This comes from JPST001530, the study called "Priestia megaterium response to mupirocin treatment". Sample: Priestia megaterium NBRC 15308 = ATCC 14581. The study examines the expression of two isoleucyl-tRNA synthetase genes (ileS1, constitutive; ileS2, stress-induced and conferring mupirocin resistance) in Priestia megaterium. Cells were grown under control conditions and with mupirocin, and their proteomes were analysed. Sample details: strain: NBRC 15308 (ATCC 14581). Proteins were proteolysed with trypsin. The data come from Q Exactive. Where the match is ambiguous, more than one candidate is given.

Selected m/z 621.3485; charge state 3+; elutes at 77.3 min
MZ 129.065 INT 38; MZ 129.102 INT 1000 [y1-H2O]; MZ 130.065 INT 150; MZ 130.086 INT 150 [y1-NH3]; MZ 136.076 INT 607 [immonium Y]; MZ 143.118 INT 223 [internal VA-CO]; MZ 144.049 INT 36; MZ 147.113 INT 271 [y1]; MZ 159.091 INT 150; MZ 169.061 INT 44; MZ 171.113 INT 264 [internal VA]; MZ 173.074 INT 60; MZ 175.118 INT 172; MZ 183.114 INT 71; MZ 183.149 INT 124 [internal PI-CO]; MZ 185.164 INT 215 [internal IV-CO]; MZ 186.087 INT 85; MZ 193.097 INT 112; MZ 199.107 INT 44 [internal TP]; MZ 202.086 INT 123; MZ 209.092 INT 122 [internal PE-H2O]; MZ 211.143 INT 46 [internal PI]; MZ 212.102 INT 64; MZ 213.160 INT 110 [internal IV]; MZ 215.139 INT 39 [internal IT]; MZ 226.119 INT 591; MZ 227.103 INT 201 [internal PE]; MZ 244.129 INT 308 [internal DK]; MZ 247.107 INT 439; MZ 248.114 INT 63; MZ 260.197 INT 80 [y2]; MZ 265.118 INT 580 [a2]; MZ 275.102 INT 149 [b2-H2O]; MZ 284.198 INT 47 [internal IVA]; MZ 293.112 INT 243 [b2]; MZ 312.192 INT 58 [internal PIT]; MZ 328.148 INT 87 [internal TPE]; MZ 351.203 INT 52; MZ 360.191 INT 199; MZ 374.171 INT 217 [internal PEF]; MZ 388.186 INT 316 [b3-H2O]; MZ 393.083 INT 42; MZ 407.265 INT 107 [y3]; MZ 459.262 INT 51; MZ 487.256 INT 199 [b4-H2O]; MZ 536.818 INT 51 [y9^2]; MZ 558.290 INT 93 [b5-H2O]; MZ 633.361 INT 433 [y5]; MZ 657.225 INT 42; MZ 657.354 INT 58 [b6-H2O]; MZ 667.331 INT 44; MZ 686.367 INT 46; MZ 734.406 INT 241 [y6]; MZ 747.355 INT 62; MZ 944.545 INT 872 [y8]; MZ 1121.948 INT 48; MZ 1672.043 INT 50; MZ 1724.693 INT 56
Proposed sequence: EYIVAVDKPITPEFIK [confident]
PTMs: none; Monoisotopic mass: 1861.0237 Da; Mass error: -0.0 ppm; Share of listed intensity explained: 72%; Bonds covered: 8 of 15